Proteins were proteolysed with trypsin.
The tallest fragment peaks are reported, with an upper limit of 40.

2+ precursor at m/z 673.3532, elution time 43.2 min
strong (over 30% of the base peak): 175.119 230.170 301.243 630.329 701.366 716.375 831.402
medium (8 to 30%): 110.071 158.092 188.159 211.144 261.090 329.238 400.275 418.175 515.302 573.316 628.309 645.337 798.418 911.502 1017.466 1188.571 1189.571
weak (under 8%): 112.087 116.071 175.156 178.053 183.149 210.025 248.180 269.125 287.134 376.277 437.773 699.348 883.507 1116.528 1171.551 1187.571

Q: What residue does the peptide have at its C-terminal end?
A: R (arginine).

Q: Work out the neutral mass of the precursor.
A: Using (m/z − 1.00728) × 2, the mass is 1344.692 Da.

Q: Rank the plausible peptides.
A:
1. (+229.16)-VADDAPLMER, very strong

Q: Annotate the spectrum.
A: {"112.087": "immonium R-NH3", "158.092": "y1-NH3", "175.119": "y1", "183.149": "int(PL-CO)", "211.144": "int(PL)", "230.170": "whole tag", "261.090": "int(ME)", "287.134": "y2-NH3", "301.243": "a1", "329.238": "b1", "400.275": "b2", "418.175": "y3-NH3", "515.302": "b3", "628.309": "y5-NH3", "630.329": "b4", "645.337": "y5", "699.348": "y6-NH3", "701.366": "b5", "716.375": "y6", "798.418": "b6", "831.402": "y7", "883.507": "a7", "911.502": "b7", "1017.466": "y9"}

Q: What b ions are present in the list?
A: b1, b2, b3, b4, b5, b6 and b7.